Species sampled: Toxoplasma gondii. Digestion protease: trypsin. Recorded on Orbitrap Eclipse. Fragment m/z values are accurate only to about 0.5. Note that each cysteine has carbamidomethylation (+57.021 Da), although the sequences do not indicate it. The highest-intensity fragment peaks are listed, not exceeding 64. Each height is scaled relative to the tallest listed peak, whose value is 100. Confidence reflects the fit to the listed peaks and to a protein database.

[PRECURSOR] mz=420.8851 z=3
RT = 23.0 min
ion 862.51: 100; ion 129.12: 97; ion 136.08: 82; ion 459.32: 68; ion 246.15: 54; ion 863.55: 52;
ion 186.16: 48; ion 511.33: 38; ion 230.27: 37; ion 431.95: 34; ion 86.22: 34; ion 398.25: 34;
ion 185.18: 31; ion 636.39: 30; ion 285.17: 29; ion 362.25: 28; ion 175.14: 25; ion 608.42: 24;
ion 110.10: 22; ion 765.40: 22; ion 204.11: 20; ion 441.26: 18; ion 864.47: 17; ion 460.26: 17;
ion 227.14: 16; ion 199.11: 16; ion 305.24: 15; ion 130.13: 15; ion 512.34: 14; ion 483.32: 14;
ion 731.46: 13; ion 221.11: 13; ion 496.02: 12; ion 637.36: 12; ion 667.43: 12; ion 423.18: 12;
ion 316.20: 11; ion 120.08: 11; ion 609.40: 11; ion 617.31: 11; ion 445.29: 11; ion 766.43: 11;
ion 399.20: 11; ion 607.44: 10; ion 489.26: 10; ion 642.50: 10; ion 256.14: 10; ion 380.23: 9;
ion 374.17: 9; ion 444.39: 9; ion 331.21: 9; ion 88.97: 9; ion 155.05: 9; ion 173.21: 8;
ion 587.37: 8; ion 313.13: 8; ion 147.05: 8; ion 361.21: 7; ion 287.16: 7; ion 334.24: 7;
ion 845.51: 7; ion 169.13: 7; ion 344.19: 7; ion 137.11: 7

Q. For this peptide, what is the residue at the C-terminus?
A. Lysine, i.e. K.

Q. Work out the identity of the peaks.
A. 147.05 [y1]; 204.11 [y2]; 305.24 [y3]; 362.25 [y4]; 459.32 [y5]; 230.27 [y5 2+]; 587.37 [y7]; 285.17 [b2]; 398.25 [b3]; 511.33 [b4]; 256.14 [b4 2+]; 731.46 [b6]; 129.12 [y1-H2O]; 186.16 [y2-H2O]; 287.16 [y3-H2O]; 344.19 [y4-H2O]; 845.51 [y9-H2O]; 380.23 [b3-H2O]; 483.32 [a4]; 441.26 [y5-H2O or b8-H2O 2+]; 86.22 [imm. L/I]; 110.10 [imm. H]; 136.08 [imm. Y]; 399.20 [b3 13C]; 460.26 [y5 13C]; 512.34 [b4 13C]

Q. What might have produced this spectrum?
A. HM[Oxidation]LLYGAPGTGK, 0.99

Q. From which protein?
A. ATPase, AAA family protein (TGME49_234420, A0A125YNK2), residues 342 to 353.